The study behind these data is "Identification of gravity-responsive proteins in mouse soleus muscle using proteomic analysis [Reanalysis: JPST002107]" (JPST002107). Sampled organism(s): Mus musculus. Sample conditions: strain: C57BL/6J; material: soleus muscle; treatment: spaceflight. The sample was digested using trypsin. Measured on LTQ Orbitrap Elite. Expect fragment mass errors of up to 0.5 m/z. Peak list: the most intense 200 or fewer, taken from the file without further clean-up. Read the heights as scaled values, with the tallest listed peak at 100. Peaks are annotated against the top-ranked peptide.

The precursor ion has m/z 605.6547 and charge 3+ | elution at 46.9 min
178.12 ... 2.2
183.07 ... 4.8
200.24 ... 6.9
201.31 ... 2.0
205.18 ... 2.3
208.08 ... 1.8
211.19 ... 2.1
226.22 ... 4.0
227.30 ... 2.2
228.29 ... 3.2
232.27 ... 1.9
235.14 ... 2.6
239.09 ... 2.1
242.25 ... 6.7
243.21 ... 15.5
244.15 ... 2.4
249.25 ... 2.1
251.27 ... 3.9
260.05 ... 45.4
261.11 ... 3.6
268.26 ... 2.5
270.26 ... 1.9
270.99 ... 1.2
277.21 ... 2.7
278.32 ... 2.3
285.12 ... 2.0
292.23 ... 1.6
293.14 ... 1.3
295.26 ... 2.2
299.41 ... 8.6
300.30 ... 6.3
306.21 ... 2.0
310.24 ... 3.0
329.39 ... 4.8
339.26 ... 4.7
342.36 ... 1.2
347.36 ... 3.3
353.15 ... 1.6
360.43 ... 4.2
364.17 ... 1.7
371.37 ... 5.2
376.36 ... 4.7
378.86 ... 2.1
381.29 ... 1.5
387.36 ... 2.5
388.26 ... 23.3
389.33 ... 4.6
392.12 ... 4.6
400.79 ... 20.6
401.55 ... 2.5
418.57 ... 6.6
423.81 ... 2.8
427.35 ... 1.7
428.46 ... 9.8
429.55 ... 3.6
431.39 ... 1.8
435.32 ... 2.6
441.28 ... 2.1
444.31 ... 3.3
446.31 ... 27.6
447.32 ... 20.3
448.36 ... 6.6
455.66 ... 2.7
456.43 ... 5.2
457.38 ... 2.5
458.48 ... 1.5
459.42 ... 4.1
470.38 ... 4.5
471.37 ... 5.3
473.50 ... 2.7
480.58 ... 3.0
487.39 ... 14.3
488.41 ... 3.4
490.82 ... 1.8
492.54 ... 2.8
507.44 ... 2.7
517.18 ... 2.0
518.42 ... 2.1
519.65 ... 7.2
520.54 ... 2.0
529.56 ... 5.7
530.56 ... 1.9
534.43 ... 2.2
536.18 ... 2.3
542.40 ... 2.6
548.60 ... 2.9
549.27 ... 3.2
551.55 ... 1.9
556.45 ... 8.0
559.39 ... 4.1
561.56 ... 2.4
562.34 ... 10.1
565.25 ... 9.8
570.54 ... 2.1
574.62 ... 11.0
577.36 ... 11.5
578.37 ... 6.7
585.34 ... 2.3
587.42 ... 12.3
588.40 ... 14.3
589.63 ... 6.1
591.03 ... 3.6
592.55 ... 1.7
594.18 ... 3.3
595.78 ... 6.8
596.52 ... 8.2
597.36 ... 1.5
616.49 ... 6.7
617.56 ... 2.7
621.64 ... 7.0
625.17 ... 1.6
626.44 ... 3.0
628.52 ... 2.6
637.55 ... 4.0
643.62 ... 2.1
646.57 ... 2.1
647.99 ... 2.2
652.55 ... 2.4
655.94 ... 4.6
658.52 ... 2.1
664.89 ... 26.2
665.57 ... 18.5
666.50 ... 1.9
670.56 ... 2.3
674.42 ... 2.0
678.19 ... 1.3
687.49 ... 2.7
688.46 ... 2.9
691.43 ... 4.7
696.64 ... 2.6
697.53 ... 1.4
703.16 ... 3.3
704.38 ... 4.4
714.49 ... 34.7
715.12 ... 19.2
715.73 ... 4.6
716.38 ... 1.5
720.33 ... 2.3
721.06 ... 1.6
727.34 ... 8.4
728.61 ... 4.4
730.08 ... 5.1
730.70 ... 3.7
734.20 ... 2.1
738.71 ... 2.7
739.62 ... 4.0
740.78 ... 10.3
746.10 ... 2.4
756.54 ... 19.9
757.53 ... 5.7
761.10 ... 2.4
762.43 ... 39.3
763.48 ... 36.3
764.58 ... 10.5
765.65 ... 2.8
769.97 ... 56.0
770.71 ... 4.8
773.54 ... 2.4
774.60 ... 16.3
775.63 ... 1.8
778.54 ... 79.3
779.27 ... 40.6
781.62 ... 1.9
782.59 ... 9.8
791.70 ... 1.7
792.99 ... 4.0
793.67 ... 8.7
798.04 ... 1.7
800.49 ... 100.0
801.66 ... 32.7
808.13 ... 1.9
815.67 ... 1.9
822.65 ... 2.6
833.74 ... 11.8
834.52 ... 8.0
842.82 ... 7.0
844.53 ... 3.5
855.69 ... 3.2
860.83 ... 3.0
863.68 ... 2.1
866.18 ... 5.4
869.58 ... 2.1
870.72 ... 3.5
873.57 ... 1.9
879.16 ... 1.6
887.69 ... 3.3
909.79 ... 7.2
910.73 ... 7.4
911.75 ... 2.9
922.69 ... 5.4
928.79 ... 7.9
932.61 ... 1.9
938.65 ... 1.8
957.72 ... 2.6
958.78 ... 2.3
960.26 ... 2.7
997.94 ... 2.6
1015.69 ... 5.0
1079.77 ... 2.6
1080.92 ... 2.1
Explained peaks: y6 at 800.49 | y13++ at 778.54 | b2 at 260.05 | y12++ at 714.49 | y6 13C at 801.66 | y11++ at 664.89 | b3 at 388.26 | y10+++ or y6++ at 400.79 | b7 at 774.60 | b2-NH3 at 243.21 | b4 at 487.39 | a5 at 588.40 | y14-H2O++ at 833.74 | y4 at 574.62 | y14+++ at 562.34 | y6-H2O at 782.59 | y9++ at 565.25 | b9 at 1015.69 | b3 13C at 389.33 | b4 13C at 488.41 | b6 at 687.49 | y3 at 473.50 | b7 13C at 775.63
Sequence: MQQVEASLQPETLRK[Carbamidomethyl]
Est. probability: 50%
Alternative assignments: MQQVEASLQPE[Carbamidomethyl]TLRK (confidence 15%); other (confidence 35%)
Same sequence; the site is what is uncertain.